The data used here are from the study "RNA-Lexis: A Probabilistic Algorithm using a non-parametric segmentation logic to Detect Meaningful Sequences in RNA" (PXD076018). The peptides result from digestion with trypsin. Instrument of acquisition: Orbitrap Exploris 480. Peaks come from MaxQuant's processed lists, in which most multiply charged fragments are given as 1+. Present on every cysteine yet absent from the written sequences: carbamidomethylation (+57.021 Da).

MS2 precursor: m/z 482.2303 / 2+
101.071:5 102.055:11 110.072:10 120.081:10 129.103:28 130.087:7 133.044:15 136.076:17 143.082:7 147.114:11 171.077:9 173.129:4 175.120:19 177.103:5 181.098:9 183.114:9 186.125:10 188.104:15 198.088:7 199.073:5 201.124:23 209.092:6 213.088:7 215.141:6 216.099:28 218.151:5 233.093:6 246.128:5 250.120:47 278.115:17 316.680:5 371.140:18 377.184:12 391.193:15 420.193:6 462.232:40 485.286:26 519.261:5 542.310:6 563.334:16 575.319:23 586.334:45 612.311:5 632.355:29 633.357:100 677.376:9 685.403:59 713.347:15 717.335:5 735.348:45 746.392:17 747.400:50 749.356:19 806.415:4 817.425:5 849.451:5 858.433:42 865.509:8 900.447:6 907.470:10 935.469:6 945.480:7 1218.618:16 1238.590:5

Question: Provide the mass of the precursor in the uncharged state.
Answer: 962.446 Da, which is the difference m/z − 1.00728 multiplied by 2.

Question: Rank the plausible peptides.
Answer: EVCLASER 99%

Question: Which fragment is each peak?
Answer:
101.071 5 n/a
102.055 11 a1
110.072 10 n/a
120.081 10 n/a
129.103 28 n/a
130.087 7 n/a
133.044 15 Imm-C(cam)
136.076 17 n/a
143.082 7 n/a
147.114 11 n/a
171.077 9 n/a
173.129 4 n/a
175.120 19 y1
177.103 5 n/a
181.098 9 n/a
183.114 9 n/a
186.125 10 n/a
188.104 15 n/a
198.088 7 n/a
199.073 5 n/a
201.124 23 a2
209.092 6 n/a
213.088 7 n/a
215.141 6 n/a
216.099 28 n/a
218.151 5 n/a
233.093 6 n/a
246.128 5 n/a
250.120 47 n/a
278.115 17 n/a
316.680 5 n/a
371.140 18 b3-H2O
377.184 12 n/a
391.193 15 y3
420.193 6 n/a
462.232 40 y4
485.286 26 n/a
519.261 5 n/a
542.310 6 n/a
563.334 16 n/a
575.319 23 y5
586.334 45 n/a
612.311 5 n/a
632.355 29 n/a
633.357 100 n/a
677.376 9 n/a
685.403 59 n/a
713.347 15 n/a
717.335 5 y6-H2O
735.348 45 y6
746.392 17 n/a
747.400 50 n/a
749.356 19 n/a
806.415 4 n/a
817.425 5 n/a
849.451 5 n/a
858.433 42 n/a
865.509 8 n/a
900.447 6 n/a
907.470 10 n/a
935.469 6 n/a
945.480 7 n/a
1218.618 16 n/a
1238.590 5 n/a

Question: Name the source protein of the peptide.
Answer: DNA mismatch repair protein Msh6 (MSH6, P52701), residues 1335 to 1342.